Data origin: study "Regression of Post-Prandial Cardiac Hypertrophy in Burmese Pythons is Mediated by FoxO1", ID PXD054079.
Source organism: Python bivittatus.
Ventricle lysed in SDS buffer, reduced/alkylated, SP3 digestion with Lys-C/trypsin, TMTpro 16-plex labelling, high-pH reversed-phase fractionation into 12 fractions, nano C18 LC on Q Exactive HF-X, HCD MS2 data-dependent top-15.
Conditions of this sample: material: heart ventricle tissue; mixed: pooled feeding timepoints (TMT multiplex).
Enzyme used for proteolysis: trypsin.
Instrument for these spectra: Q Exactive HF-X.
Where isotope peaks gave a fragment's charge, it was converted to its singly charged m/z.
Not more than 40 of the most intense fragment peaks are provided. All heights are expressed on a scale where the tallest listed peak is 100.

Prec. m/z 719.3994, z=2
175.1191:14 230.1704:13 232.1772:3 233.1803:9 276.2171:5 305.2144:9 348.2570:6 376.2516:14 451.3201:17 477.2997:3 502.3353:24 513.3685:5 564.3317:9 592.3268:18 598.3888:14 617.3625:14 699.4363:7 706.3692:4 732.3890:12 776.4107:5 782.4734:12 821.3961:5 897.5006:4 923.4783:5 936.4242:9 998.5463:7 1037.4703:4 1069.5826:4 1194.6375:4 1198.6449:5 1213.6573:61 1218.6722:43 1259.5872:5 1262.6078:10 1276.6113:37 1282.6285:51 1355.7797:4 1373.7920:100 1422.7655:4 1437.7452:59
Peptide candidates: {"(tmtpro)-ATDM(ox)TFK(tmtpro)": 0.90}
Modified residues: a TMTpro tag on the N-terminus, oxidation on M4 and a TMTpro tag on K7
Molecular formula: C51[13C]14H106N10[15N]4O19S
Mass error: +0.8 ppm
Matched intensity: 20%
Bonds covered: 6 of 6
Precursor neutral mass: 1436.784 Da
Order not shown by the fragments: none
Interpreted peaks:
175.1191 14 ?
230.1704 13 ?
232.1772 3 ?
233.1803 9 ?
276.2171 5 ?
305.2144 9 cleaved tag
348.2570 6 a1
376.2516 14 b1
451.3201 17 y1
477.2997 3 b2
502.3353 24 ?
513.3685 5 ?
564.3317 9 a3
592.3268 18 b3
598.3888 14 y2
617.3625 14 ?
699.4363 7 y3
706.3692 4 ?
732.3890 12 ?
776.4107 5 b5-CH4SO
782.4734 12 y4-CH4SO
821.3961 5 ?
897.5006 4 y5-CH4SO
923.4783 5 b6-CH4SO
936.4242 9 ?
998.5463 7 y6-CH4SO
1037.4703 4 ?
1069.5826 4 ?
1194.6375 4 ?
1198.6449 5 ?
1213.6573 61 ?
1218.6722 43 ?
1259.5872 5 ?
1262.6078 10 ?
1276.6113 37 ?
1282.6285 51 ?
1355.7797 4 ?
1373.7920 100 ?
1422.7655 4 ?
1437.7452 59 ?